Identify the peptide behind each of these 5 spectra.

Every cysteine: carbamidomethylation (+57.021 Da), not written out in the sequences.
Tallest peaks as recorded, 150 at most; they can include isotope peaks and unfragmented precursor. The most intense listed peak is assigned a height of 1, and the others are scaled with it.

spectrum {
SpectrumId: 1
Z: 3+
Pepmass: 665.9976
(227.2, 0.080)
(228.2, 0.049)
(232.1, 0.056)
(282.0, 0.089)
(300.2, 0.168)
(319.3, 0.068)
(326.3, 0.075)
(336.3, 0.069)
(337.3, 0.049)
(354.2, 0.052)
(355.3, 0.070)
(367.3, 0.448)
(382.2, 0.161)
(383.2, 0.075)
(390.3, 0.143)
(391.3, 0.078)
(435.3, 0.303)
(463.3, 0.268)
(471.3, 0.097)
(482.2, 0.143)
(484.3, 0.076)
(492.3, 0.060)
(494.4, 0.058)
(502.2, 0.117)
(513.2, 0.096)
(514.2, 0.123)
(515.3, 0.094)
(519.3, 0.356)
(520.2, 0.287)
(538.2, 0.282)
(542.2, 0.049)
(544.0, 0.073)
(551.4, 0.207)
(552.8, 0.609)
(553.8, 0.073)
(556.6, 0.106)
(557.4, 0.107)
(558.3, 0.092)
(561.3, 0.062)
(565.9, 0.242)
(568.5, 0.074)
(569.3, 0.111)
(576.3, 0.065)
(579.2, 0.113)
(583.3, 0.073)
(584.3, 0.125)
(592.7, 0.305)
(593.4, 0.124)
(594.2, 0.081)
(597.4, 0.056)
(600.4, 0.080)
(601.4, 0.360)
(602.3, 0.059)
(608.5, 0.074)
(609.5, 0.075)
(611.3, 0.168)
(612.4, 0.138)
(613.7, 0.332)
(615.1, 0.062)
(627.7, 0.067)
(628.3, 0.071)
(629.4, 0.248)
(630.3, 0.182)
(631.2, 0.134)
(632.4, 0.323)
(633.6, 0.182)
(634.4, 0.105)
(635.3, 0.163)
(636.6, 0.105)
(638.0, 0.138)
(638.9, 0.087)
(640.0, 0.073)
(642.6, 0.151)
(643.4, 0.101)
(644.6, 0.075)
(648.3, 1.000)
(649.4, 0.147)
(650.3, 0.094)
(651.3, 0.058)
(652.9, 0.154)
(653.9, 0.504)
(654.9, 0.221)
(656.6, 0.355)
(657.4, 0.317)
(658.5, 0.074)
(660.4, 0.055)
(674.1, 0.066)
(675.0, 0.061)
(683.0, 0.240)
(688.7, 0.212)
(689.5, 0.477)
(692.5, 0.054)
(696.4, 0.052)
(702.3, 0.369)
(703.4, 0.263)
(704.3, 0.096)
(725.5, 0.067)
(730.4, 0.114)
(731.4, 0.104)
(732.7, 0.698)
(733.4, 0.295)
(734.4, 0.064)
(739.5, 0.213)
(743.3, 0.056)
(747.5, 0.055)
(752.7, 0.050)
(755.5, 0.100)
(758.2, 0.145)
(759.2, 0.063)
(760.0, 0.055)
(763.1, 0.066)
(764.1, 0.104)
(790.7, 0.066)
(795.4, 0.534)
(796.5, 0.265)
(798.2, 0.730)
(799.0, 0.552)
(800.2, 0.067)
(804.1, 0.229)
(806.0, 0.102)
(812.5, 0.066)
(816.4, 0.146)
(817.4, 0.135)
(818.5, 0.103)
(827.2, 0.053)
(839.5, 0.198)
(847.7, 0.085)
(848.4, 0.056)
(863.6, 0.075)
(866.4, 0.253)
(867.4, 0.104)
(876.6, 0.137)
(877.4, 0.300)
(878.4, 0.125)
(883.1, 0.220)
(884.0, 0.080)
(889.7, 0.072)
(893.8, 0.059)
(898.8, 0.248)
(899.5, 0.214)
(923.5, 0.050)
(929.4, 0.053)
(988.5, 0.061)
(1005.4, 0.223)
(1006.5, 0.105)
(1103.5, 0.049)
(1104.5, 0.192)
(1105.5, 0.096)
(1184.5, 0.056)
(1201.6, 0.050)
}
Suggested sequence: TGPSKPLDGNYAYIEASGR
Confidence in the match: 99%
Next best: none in contention
Explained peaks:
795.4 y7
519.3 y5
613.7 y17+++
632.4 y6
866.4 y8
565.9 b11++
683.0 b13++
804.1 b15++
883.1 b17++
739.5 b14++
839.5 b16++
390.3 y4
502.2 y5-NH3
867.4 y8 isotope
471.3 b5
484.3 b10++
319.3 y3
232.1 y2
1201.6 b12

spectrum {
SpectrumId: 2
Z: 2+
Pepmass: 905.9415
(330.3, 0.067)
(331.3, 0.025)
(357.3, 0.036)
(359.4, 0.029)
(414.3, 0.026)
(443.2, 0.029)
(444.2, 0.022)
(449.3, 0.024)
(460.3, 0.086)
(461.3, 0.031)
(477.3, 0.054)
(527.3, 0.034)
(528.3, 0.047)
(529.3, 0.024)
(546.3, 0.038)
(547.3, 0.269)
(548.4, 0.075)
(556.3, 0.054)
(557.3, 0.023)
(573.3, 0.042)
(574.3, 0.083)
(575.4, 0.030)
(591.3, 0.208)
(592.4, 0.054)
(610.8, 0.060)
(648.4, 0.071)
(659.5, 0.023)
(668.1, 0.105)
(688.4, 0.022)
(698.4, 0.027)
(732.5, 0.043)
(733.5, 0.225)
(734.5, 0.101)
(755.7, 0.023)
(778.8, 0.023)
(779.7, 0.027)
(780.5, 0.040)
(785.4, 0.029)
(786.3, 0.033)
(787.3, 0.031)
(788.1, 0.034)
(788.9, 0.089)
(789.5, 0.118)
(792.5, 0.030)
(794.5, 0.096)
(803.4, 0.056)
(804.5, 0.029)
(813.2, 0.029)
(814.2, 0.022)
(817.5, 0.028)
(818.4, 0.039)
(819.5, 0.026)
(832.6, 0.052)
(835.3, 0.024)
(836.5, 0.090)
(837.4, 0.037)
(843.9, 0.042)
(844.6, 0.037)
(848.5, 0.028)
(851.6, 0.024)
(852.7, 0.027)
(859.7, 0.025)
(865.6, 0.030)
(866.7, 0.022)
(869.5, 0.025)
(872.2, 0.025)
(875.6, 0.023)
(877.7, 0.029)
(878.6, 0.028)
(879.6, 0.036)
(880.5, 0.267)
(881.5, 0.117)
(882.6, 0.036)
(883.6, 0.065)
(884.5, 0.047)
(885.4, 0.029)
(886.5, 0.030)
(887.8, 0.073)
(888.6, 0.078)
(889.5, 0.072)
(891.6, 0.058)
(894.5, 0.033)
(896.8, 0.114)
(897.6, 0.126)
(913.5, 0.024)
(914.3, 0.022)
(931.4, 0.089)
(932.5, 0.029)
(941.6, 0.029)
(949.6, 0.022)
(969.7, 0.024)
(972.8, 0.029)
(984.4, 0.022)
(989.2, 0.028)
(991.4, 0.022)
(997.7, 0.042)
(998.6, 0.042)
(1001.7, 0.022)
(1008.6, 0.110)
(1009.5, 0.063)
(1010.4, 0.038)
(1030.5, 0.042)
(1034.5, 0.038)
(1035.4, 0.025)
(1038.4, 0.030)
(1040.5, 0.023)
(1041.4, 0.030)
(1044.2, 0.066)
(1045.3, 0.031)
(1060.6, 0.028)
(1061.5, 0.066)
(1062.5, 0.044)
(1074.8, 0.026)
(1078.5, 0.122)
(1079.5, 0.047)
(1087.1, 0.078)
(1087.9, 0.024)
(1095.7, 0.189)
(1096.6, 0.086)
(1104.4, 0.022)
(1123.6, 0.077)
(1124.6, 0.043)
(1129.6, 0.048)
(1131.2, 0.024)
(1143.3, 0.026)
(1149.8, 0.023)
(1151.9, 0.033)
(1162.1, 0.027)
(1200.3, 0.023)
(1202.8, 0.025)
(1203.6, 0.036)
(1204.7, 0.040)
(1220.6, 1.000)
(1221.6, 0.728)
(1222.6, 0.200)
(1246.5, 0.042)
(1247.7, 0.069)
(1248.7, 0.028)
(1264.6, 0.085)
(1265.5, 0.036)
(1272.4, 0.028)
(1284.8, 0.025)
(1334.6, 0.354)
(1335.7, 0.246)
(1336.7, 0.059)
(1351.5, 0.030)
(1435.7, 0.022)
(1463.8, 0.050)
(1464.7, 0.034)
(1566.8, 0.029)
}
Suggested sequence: FSLENPDQFWSTLAR
Confidence in the match: 99%
Next best: none in contention
Explained peaks:
1220.6 y10
1221.6 y10 isotope
1334.6 y11
547.3 y5
880.5 y7
1335.7 y11 isotope
733.5 y6
591.3 b5
1078.5 b9
881.5 y7 isotope
896.8 p-H2O++
1008.6 y8
668.1 y11++
734.5 y6 isotope
788.9 y13++
931.4 b8
460.3 y4
1264.6 b10
574.3 b5-NH3
1123.6 y9
548.4 y5 isotope
1061.5 b9-NH3
1009.5 y8 isotope
803.4 b7
592.4 b5 isotope
477.3 b4
1463.8 y12
1079.5 b9 isotope
1062.5 b9-NH3 isotope
1124.6 y9 isotope
573.3 b5-H2O
1265.5 b10 isotope
1203.6 y10-NH3
1464.7 y12 isotope
461.3 y4 isotope
575.4 b5-NH3 isotope
804.5 b7 isotope
932.5 b8 isotope
359.4 y3
785.4 b7-H2O
1060.6 b9-H2O
913.5 b8-H2O
449.3 a4
1435.7 b12-NH3
688.4 b6

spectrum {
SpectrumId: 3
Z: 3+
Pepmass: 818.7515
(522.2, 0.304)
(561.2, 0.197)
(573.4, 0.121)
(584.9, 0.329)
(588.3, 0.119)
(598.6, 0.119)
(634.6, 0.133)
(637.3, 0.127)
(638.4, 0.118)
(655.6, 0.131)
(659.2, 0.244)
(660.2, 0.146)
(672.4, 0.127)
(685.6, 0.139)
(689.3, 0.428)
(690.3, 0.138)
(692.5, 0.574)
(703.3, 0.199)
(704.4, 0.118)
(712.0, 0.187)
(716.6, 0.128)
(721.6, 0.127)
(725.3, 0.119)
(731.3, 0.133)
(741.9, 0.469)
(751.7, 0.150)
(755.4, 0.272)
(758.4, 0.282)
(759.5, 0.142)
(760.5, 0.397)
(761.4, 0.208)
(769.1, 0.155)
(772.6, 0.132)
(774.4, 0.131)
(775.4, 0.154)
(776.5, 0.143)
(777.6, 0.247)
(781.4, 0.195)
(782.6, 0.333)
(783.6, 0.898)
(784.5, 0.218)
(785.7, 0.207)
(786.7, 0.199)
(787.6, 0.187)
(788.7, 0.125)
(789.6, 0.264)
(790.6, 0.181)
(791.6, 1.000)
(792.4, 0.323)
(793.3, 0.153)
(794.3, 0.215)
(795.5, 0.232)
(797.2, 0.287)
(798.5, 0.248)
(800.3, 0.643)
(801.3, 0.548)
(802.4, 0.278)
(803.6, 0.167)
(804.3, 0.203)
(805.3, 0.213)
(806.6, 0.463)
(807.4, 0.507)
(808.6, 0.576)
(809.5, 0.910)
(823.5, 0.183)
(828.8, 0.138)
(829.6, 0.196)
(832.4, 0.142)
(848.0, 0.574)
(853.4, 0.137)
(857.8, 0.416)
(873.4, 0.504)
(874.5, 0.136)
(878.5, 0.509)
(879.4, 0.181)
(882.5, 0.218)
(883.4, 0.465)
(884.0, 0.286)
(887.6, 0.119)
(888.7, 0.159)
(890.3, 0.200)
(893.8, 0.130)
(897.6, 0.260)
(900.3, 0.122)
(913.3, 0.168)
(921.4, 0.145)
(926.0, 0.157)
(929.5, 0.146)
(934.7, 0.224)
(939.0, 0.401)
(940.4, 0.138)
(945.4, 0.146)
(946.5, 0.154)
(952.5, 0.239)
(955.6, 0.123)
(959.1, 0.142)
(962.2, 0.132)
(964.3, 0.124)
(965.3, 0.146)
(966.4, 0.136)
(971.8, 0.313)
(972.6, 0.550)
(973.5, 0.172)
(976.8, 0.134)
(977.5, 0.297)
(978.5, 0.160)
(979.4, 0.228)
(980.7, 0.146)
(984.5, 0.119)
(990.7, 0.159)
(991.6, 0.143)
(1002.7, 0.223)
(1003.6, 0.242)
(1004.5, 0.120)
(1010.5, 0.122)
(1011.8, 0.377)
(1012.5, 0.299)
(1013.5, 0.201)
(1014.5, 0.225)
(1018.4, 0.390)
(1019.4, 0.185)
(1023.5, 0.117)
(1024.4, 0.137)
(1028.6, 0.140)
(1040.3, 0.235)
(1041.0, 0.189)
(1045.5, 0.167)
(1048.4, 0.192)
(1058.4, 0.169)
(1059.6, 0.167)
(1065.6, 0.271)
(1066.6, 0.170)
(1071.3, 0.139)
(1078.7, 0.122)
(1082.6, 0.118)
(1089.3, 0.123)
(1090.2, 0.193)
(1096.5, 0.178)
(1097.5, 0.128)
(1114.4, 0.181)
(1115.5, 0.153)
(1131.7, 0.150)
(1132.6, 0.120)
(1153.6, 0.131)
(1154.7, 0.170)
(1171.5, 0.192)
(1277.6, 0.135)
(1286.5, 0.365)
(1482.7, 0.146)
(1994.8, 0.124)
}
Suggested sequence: IPFYGSYTEIDPVVIAQEGVEK
Confidence in the match: 90%
Next best: none in contention
Explained peaks:
791.6 b14++
692.5 b12++
848.0 b15++
972.6 y9
873.4 y8
741.9 b13++
883.4 b16++
689.3 y6
939.0 y17++
760.5 y7
1011.8 b18++
1286.5 b11
782.6 b14-H2O++
584.9 y11++
761.4 y7 isotope
561.2 y5
1090.2 b20++
1171.5 b10
973.5 y9 isotope
1154.7 b21++
1058.4 b9
1482.7 b13
690.3 y6 isotope
874.5 y8 isotope
637.3 a6

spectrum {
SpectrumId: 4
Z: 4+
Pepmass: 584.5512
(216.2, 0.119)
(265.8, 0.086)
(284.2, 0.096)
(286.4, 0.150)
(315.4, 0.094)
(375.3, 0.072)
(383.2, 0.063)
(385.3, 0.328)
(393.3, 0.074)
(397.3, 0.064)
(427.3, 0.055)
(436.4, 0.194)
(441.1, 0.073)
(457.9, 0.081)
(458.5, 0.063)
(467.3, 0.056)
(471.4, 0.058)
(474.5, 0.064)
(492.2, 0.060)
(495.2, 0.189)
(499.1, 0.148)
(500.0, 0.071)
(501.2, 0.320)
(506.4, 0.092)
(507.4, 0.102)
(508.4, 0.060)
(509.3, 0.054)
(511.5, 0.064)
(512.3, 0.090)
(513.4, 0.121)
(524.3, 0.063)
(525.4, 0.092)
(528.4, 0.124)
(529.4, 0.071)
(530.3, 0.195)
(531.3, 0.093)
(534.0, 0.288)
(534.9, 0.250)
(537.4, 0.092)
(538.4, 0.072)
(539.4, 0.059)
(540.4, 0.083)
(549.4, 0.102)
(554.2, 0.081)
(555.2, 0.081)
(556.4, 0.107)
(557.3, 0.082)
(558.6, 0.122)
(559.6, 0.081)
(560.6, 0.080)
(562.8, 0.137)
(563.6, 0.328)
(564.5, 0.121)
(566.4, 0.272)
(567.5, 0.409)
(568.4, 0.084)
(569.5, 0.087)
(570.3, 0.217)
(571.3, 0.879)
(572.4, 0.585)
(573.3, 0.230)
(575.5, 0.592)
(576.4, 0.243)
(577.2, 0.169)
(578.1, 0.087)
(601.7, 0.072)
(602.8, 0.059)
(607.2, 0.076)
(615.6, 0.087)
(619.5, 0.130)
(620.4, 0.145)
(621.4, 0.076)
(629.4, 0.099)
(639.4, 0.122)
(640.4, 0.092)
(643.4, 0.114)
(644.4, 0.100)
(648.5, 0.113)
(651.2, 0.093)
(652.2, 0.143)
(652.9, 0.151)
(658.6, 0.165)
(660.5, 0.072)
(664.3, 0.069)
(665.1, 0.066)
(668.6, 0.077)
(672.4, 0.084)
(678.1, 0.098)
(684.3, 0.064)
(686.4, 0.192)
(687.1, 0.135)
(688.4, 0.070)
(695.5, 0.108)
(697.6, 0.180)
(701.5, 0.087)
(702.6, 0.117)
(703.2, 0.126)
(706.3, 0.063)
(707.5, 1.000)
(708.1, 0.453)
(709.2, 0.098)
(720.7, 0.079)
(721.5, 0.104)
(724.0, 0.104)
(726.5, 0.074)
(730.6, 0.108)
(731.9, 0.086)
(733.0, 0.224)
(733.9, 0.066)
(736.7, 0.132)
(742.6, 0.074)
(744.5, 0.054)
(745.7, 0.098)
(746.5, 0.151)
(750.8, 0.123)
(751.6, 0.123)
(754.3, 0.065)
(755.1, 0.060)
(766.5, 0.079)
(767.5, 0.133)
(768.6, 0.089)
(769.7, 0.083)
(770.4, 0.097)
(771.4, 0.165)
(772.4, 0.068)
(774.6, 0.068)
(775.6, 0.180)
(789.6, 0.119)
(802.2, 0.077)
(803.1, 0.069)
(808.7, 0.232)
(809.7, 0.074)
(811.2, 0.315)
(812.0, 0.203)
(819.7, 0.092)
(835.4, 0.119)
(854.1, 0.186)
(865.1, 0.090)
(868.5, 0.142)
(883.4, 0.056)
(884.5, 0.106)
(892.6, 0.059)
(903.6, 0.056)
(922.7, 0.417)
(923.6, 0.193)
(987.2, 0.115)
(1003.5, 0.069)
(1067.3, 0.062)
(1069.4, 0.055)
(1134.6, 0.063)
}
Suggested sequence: SKFEDLDEAVKSDLEVHFVK
Confidence in the match: 99%
Next best: none in contention
Explained peaks:
707.5 y18+++
922.7 y16++
567.5 b10++
501.2 y13+++
808.7 y14++
733.0 b13++
530.3 y4
686.4 y12++
854.1 b15++
835.4 b7
216.2 b2
789.6 b14++
987.2 y17++
629.4 y5
531.3 y4 isotope
651.2 y11++
865.1 y15++
607.2 b5
393.3 y3
1134.6 b10
492.2 b4
903.6 b16++

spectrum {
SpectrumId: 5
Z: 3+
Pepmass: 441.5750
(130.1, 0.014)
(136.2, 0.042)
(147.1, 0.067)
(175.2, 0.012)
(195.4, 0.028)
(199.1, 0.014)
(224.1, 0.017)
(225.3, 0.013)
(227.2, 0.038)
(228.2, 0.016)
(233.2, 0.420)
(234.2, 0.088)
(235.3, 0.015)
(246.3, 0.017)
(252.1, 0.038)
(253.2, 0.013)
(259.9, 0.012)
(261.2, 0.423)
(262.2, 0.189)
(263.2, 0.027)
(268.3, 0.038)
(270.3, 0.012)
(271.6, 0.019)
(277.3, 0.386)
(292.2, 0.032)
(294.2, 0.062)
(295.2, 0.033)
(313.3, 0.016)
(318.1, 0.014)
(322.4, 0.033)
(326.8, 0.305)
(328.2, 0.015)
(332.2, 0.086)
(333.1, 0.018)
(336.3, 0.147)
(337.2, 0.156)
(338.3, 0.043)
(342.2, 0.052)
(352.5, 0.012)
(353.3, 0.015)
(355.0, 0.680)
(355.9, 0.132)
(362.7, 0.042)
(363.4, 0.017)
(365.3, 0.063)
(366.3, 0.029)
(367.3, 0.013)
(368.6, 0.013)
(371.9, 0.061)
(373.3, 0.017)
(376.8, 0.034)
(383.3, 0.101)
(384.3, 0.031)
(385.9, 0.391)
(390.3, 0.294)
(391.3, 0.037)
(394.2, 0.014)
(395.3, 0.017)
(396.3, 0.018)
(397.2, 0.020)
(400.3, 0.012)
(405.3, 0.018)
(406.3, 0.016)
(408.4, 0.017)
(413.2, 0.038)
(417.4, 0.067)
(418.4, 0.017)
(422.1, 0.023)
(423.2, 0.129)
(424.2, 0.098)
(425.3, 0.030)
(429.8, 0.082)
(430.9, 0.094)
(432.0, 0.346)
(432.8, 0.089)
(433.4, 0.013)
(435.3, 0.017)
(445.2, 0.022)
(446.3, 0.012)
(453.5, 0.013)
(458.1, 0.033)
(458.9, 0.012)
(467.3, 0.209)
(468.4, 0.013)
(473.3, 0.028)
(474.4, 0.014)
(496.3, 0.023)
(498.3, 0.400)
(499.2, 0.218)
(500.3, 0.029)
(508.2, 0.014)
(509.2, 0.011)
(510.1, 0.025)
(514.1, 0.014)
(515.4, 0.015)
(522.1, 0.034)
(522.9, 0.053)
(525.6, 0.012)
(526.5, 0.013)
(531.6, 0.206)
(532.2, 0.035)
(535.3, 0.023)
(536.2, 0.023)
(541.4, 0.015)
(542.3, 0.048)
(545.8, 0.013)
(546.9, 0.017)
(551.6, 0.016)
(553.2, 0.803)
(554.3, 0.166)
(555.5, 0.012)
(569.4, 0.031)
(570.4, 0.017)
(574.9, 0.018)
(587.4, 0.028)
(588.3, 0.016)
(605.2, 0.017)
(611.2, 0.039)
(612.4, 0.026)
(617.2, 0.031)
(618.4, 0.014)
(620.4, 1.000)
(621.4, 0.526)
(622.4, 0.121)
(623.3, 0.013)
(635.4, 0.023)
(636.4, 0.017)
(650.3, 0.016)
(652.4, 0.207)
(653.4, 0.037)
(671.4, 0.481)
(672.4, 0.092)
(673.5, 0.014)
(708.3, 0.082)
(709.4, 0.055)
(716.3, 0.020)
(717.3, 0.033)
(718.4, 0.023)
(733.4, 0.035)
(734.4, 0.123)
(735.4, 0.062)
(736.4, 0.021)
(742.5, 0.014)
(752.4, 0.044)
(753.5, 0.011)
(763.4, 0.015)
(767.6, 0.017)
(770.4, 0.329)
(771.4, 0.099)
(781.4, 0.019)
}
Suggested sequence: IFALPEVYQSR
Confidence in the match: 99%
Next best: none in contention
Explained peaks:
553.2 y4
671.4 b6
261.2 b2
233.2 a2
385.9 b7++
277.3 y4++
770.4 b7
326.8 y5++
390.3 y3
467.3 b8++
652.4 y5
531.6 b9++ or y9++
262.2 y2
554.3 y4 isotope
336.3 b6++
771.4 b7 isotope
430.9 y7-H2O++
672.4 b6 isotope
332.2 b3
542.3 b5
136.2 immonium Y
535.3 y4-H2O
496.3 y8++
445.2 b4

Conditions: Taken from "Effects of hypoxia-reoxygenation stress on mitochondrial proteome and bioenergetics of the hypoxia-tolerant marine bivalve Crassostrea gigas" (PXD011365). Sample origin: Magallana gigas. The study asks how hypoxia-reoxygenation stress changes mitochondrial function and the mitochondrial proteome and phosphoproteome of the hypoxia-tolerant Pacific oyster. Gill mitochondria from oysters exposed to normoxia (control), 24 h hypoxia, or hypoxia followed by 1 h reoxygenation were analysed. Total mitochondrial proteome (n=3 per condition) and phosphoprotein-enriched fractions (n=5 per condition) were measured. Digestion of the proteins employed trypsin. Fragment tolerance: 0.5 m/z.